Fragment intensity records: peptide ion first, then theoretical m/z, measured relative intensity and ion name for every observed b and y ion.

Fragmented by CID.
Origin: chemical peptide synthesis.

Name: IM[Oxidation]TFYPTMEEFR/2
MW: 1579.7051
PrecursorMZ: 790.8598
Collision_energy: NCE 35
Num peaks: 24
261.127 7 b2
322.187 3 y2
362.174 6 b3
451.230 3 y3
509.243 9 b4
536.742 1 y8^2+
580.273 6 y4
610.276 1 y9^2+
660.800 2 y10^2+
672.306 21 b5
711.313 3 y5
734.318 5 y11^2+
769.359 2 b6
812.361 3 y6
870.407 1 b7
909.413 100 y7
1001.447 3 b8
1072.477 48 y8
1130.490 2 b9
1219.545 14 y9
1259.532 2 b10
1320.593 43 y10
1406.601 1 b11
1467.628 1 y11

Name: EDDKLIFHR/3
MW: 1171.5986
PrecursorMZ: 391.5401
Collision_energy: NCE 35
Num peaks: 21
156.593 5 y2^2+
175.119 6 y1
230.127 31 y3^2+
245.077 2 b2
286.669 9 y4^2+
312.178 25 y2
343.211 3 y5^2+
357.687 4 b6^2+
360.104 1 b3
407.258 20 y6^2+
431.221 1 b7^2+
459.246 100 y3
464.772 14 y7^2+
488.199 2 b4
499.751 5 b8^2+
522.285 5 y8^2+
572.330 4 y4
601.283 3 b5
685.414 1 y5
714.367 2 b6
861.435 1 b7

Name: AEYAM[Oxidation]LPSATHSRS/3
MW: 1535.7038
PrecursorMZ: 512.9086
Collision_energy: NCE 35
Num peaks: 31
175.095 1 y3^2+
201.087 6 b2
243.625 1 y4^2+
262.151 1 y2
294.148 1 y5^2+
329.667 1 y6^2+
349.183 1 y3
364.150 3 b3
373.183 1 y7^2+
421.709 6 y8^2+
435.187 3 b4
478.251 10 y9^2+
486.242 1 y4
551.769 10 y10^2+
582.223 1 b5
587.288 18 y11^2+
587.290 18 y5
594.771 1 b11^2+
658.327 1 y6
668.819 100 y12^2+
695.307 2 b6
716.338 2 b13^2+
733.341 3 y13^2+
745.359 1 y7
792.360 1 b7
842.411 3 y8
879.392 1 b8
950.429 1 b9
955.496 1 y9
1102.531 1 y10
1173.568 1 y11

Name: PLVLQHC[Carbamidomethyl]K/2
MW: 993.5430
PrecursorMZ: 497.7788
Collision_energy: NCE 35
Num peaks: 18
147.113 1 y1
211.144 46 b2
307.143 26 y2
310.213 30 b3
343.176 1 y5^2+
344.711 1 b6^2+
392.710 18 y6^2+
423.297 9 b4
424.726 6 b7^2+
444.202 20 y3
449.252 17 y7^2+
551.355 8 b5
572.261 21 y4
685.345 70 y5
688.414 24 b6
784.413 100 y6
848.445 10 b7
897.497 10 y7

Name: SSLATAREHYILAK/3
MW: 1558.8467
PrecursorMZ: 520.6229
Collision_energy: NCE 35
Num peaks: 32
147.113 1 y1
166.121 1 y3^2+
175.071 6 b2
218.150 1 y2
222.663 1 y4^2+
288.155 6 b3
304.194 1 y5^2+
331.234 3 y3
344.193 1 b7^2+
359.193 4 b4
372.724 3 y6^2+
437.245 1 y7^2+
444.318 4 y4
460.240 2 b5
477.244 7 b9^2+
531.277 1 b6
550.814 15 y9^2+
558.775 5 b10^2+
601.338 36 y10^2+
607.381 7 y5
615.317 5 b11^2+
636.857 78 y11^2+
671.859 11 b12^2+
687.378 1 b7
693.399 100 y12^2+
707.378 17 b13^2+
736.915 9 y13^2+
744.440 1 y6
816.421 1 b8
873.483 1 y7
953.480 1 b9
1029.584 1 y8

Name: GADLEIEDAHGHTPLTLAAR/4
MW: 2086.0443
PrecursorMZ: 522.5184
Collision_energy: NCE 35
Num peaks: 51
159.100 1 y3^2+
175.119 3 y1
215.642 7 y4^2+
244.093 58 b3
246.156 7 y2
266.166 5 y5^2+
317.193 18 y3
327.194 2 y9^3+
346.201 1 y10^3+
357.177 46 b4
371.235 26 y7^2+
391.888 5 y11^3+
415.567 40 y12^3+
415.855 40 b12^3+
430.277 18 y4
449.537 6 b13^3+
453.909 40 y13^3+
481.888 4 b14^3+
486.219 58 b5
490.288 3 y9^2+
496.923 100 y14^3+
518.799 1 y10^2+
526.238 1 b10^2+
531.325 18 y5
587.328 8 y11^2+
590.960 5 b17^3+
599.304 16 b6
614.639 4 b18^3+
622.847 7 y12^2+
623.278 7 b12^2+
638.318 5 b19^3+
644.409 5 y6
673.802 8 b13^2+
677.348 10 y19^3+
680.360 19 y13^2+
722.329 1 b14^2+
728.346 17 b7
741.462 16 y7
744.881 17 y14^2+
778.871 5 b15^2+
801.423 22 y15^2+
829.394 14 b16^2+
842.509 3 y8
843.373 7 b8
865.945 17 y16^2+
885.936 2 b17^2+
914.410 1 b9
921.455 1 b18^2+
922.487 1 y17^2+
979.568 1 y9
1036.590 1 y10

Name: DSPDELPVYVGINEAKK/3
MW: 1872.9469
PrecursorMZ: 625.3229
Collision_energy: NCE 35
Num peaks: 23
203.066 5 b2
295.169 1 y5^2+
300.119 1 b3
380.222 1 y7^2+
415.146 1 b4
429.756 1 y8^2+
475.287 3 y4
511.287 1 y9^2+
544.189 5 b5
560.822 2 y10^2+
589.330 3 y5
609.348 40 y11^2+
657.273 1 b6
665.890 97 y12^2+
730.411 27 y13^2+
754.325 1 b7
759.436 1 y7
787.925 31 y14^2+
836.451 100 y15^2+
853.394 1 b8
879.967 1 y16^2+
1021.568 1 y9
1120.636 1 y10

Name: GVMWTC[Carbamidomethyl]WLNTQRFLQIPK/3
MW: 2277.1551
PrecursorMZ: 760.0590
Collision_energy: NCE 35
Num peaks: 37
243.158 4 y4^2+
244.166 3 y2
288.138 5 b3
357.250 2 y3
373.234 1 y6^2+
451.285 1 y7^2+
474.217 6 b4
485.308 1 y4
515.314 2 y8^2+
565.838 3 y9^2+
575.265 6 b5
598.392 1 y5
622.859 10 y10^2+
679.401 7 y11^2+
735.295 3 b6
745.461 5 y6
767.358 1 b12^2+
772.441 11 y12^2+
840.892 1 b13^2+
852.456 42 y13^2+
897.434 2 b14^2+
901.562 1 y7
902.980 100 y14^2+
921.375 2 b7
961.464 3 b15^2+
996.020 94 y15^2+
1018.006 4 b16^2+
1029.620 1 y8
1034.459 4 b8
1061.540 51 y16^2+
1066.532 4 b17^2+
1130.668 1 y9
1148.502 1 b9
1244.711 1 y10
1249.549 1 b10
1357.795 1 y11
1377.608 1 b11

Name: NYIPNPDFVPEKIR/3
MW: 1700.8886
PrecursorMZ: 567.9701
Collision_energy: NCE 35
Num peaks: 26
175.119 1 y1
208.653 1 y3^2+
273.174 1 y4^2+
278.114 9 b2
288.203 1 y2
321.700 1 y5^2+
371.235 1 y6^2+
391.198 21 b3
416.298 1 y3
444.769 1 y7^2+
488.250 1 b4
502.282 1 y8^2+
545.341 1 y4
602.293 1 b5
607.830 1 y10^2+
642.393 1 y5
656.356 100 y11^2+
712.898 54 y12^2+
741.462 1 y6
764.396 1 b13^2+
794.430 1 y13^2+
814.373 1 b7
888.530 1 y7
961.441 1 b8
1060.510 1 b9
1100.610 1 y9

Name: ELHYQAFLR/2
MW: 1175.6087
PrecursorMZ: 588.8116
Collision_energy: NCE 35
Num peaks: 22
175.119 5 y1
243.134 1 b2
272.132 1 b4^2+
288.203 5 y2
336.161 2 b5^2+
380.193 15 b3
399.219 1 y6^2+
435.271 8 y3
445.214 1 b7^2+
467.748 100 y7^2+
501.756 2 b8^2+
506.309 16 y4
524.290 24 y8^2+
543.256 10 b4
634.367 27 y5
671.315 4 b5
742.352 3 b6
797.430 41 y6
889.420 3 b7
934.489 6 y7
1002.504 4 b8
1047.573 1 y8